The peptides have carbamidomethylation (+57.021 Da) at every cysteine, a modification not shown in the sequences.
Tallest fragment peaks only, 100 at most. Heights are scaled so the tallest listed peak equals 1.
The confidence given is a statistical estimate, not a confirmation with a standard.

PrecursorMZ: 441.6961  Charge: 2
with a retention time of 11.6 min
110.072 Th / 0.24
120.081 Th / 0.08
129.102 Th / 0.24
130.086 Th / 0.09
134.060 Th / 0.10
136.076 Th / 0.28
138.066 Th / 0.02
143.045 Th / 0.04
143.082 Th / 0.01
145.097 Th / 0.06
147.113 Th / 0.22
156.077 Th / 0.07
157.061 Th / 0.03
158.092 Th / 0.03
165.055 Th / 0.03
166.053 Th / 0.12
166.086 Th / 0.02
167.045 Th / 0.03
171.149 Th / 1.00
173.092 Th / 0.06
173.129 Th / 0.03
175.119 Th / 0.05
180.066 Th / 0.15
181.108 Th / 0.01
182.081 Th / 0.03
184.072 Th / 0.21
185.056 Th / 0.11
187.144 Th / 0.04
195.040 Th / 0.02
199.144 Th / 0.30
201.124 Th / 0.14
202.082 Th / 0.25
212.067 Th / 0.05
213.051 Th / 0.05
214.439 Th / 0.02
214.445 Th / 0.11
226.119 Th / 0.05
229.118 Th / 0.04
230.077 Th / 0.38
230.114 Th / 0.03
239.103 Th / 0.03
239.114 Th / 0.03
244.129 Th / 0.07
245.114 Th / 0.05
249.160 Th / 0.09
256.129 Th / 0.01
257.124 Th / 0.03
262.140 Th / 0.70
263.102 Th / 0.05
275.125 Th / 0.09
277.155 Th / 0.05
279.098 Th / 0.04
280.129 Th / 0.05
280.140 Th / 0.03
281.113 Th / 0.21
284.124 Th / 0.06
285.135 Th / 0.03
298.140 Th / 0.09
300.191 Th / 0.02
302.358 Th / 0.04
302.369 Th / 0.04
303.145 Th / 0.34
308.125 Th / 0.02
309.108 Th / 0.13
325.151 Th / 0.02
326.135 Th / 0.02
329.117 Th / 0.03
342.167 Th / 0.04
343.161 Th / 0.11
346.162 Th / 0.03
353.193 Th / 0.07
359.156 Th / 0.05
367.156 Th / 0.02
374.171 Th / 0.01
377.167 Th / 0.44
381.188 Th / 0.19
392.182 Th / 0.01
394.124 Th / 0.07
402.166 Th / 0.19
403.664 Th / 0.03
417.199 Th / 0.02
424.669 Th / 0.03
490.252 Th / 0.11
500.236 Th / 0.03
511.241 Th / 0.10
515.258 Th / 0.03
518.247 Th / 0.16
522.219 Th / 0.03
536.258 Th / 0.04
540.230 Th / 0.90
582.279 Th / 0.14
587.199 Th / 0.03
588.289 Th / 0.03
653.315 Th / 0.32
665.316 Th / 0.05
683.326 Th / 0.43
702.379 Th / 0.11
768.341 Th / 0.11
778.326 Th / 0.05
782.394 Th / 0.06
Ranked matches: {"NDIYDDK": "99%"}
Calculated monoisotopic mass: 881.3767 Da
Bonds covered: 6 of 6
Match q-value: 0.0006
Stretches of unproven order: none
Fragment annotation: 147.113 -> y1+, 262.140 -> y2+, 377.167 -> y3+, 540.230 -> y4+, 653.315 -> y5+, 768.341 -> y6+, 230.077 -> b2+, 343.161 -> b3+, 129.102 -> y1-H2O+, 130.086 -> y1-NH3+, 244.129 -> y2-H2O+, 245.114 -> y2-NH3+, 359.156 -> y3-H2O+, 522.219 -> y4-H2O+, 212.067 -> b2-H2O+, 213.051 -> b2-NH3+, 325.151 -> b3-H2O+, 326.135 -> b3-NH3+, 202.082 -> a2+, 392.182 -> int(DIY), 394.124 -> int(YDD), 136.076 -> imm. Y

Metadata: The sample originates from Legionella pneumophila. Protease: trypsin. Setup: Q Exactive, HCD.